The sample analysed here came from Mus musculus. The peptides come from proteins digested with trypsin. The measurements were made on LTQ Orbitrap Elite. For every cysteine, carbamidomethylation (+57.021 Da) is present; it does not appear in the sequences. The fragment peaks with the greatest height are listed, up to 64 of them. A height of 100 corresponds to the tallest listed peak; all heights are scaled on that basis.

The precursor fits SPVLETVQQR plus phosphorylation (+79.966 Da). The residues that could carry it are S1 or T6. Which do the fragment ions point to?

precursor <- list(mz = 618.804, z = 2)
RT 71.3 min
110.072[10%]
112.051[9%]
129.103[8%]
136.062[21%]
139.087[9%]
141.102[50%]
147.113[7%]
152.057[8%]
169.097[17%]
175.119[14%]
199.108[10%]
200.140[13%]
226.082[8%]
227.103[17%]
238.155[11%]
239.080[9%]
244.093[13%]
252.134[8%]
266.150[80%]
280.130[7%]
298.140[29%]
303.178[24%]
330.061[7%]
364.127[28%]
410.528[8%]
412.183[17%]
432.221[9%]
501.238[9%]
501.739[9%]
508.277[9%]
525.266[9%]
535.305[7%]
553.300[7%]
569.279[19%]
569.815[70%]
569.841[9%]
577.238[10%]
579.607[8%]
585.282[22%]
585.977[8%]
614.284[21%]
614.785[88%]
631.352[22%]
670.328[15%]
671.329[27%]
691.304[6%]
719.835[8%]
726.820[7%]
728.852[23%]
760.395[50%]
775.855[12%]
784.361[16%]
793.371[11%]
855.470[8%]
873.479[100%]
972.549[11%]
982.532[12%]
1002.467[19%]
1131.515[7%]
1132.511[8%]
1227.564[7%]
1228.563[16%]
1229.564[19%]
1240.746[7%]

The signal assigned to b3 at 364.127, y6 at 760.395 and y7 at 873.479 is compatible with S1 and not with T6. Localized to S1: S(+79.97)PVLETVQQR.

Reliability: high, 99%
Annotation: 175.12: y1; 266.15: b3-H3PO4; 303.18: y2; 364.13: b3; 508.28: b5-H3PO4; 535.31: y9^2; 569.82: precursor-H3PO4^2; 631.35: y5; 760.40: y6; 855.47: y7-H2O; 873.48: y7; 972.55: y8